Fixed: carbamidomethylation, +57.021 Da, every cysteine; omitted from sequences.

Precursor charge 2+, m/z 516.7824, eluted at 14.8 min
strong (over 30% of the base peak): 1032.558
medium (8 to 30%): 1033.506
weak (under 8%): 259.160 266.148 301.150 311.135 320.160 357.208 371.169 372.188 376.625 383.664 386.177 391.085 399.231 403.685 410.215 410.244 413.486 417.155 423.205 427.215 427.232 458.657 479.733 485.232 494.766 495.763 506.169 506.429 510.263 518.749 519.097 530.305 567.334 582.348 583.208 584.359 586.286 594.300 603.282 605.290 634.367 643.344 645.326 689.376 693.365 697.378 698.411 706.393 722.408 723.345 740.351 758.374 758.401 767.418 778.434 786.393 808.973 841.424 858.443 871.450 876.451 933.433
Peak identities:
b3 320.160
y6++ 357.208
y5-NH3 567.334
y5 584.359
b6 603.282
y7-NH3 767.418
b8-NH3 841.424
b8 858.443
precursor 1032.558
Suggested sequence: TFAEGPVRR
Confidence in the match: 0.90
PTMs: none
Formula: C45H73N15O13
Theoretical neutral mass: 1031.5512 Da
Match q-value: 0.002
Protein: Cold shock protein cspD (cspD, A0A0H3C7D5)
Location: 102-110
Species: Caulobacter vibrioides

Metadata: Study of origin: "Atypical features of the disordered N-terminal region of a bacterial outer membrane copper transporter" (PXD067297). This one is from Caulobacter vibrioides NA1000. Experimental condition: strain: NA1000; medium: PYE. Protein cleavage by trypsin. These spectra were measured on timsTOF Pro.